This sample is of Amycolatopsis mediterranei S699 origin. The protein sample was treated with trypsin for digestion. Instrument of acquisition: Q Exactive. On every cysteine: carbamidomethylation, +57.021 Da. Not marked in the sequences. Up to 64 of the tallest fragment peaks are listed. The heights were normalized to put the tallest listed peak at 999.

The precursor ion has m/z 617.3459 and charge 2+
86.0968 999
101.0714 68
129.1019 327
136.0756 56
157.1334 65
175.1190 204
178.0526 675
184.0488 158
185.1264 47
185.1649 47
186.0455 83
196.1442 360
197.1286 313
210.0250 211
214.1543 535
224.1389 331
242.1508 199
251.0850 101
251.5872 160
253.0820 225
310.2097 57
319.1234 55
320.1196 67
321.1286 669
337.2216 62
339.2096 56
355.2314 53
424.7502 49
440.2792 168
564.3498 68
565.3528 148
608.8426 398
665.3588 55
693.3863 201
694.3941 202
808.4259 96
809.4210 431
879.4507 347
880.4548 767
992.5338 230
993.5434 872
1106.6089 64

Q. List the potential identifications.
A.
  QLIADELLYR | very strong, 99%

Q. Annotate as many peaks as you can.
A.
86.0968 → imm. L/I
214.1543 → a2
608.8426 → parent-17^2
879.4507 → y7
224.1389 → b2-18
992.5338 → y8
175.1190 → y1
693.3863 → y5
242.1508 → b2
808.4259 → y6
564.3498 → y4
101.0714 → a1
337.2216 → b3-18
136.0756 → imm. Y
355.2314 → b3

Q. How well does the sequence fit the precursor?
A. By calculation the m/z is 617.3455, which means an error of +0.6 ppm.

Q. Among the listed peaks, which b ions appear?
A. b2 and b3.

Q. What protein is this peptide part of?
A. DNA-directed RNA polymerase subunit beta' (rpoC, A0A9R0U633), residues 233 to 242.